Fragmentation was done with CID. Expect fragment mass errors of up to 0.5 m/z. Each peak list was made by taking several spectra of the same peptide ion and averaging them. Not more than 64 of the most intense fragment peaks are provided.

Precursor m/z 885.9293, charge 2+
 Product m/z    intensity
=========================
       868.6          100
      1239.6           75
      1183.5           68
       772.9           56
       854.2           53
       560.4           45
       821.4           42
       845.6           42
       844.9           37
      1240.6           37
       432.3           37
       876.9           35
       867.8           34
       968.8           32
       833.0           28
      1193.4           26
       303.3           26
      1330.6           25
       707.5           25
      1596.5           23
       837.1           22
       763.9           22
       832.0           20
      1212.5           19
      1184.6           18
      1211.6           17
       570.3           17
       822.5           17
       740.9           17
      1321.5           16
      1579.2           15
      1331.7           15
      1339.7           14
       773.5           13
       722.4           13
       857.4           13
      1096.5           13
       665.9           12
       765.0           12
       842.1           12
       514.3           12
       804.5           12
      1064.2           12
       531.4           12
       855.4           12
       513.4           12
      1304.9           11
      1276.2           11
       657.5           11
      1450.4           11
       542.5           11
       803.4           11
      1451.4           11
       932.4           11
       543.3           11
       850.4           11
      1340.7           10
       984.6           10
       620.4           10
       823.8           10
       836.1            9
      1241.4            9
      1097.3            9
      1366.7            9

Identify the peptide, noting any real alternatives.
LLTLM[Oxidation]SQM[Oxidation]NFQEQR
Confidence in the match: very strong, 99%

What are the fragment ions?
[(1183.5, "y9"), (772.9, "y12²⁺"), (560.4, "y4"), (821.4, "y6"), (432.3, "y3"), (876.9, "precursor-H2O²⁺"), (968.8, "y7"), (303.3, "y2"), (1330.6, "y10"), (707.5, "y5"), (1184.6, "y9 13C"), (1211.6, "b10"), (570.3, "b5-H2O"), (822.5, "y6 13C"), (1331.7, "y10 13C"), (1339.7, "b11"), (722.4, "y11²⁺"), (1096.5, "y8"), (665.9, "y10²⁺"), (804.5, "y6-NH3"), (657.5, "b6-H2O"), (803.4, "b7 or y6-H2O"), (932.4, "b8-H2O"), (1340.7, "b11 13C"), (1097.3, "y8 13C")]

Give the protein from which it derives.
Probable ubiquitin fusion degradation protein C12B10.01c (SPAC12B10.01c, Q10435), residues 1554 to 1567.

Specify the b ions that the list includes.
b10 and b11.

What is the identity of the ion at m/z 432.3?
You are looking at y3 at m/z 432.3, which corresponds to the last 3 residues (EQR), charge 1+.